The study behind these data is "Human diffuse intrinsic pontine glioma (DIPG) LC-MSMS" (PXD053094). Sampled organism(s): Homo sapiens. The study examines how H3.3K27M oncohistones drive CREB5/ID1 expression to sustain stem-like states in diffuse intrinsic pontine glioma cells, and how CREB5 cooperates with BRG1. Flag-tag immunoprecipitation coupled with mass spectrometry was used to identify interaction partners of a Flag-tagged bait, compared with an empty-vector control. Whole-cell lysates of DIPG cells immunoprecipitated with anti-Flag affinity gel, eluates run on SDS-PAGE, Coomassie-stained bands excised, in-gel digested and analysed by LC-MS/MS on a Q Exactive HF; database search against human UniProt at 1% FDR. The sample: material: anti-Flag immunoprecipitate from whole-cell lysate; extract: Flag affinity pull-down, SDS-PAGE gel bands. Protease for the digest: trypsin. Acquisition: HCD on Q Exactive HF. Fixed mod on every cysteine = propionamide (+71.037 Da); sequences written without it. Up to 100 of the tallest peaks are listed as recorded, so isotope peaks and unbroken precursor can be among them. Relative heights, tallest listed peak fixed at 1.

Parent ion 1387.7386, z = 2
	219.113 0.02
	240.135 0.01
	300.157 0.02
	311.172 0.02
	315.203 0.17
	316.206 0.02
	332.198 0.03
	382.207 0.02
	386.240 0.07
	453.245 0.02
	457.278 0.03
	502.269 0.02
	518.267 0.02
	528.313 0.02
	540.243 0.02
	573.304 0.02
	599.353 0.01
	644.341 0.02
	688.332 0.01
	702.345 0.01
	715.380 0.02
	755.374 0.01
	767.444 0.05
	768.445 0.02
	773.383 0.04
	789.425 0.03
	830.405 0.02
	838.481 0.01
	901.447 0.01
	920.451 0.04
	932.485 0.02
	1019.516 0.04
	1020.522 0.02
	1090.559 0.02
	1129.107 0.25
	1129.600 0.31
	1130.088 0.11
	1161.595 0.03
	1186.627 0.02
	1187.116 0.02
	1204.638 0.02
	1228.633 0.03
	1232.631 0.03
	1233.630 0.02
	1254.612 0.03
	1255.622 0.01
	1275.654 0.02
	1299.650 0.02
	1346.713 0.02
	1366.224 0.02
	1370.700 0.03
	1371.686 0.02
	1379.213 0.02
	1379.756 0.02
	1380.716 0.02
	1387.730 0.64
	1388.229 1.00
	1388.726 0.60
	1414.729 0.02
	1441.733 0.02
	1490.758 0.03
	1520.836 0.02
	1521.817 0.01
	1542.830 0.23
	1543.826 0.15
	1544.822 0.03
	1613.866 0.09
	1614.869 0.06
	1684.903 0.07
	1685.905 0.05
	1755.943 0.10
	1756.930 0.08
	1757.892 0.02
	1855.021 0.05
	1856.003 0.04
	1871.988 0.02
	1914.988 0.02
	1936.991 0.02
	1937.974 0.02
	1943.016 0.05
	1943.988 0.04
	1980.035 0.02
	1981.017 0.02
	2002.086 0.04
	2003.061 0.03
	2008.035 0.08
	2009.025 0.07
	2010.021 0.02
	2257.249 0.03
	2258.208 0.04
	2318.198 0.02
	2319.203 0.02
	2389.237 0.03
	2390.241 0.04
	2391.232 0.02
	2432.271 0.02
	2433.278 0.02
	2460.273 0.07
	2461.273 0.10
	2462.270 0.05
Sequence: unidentified
Precursor neutral mass: 2773.463 Da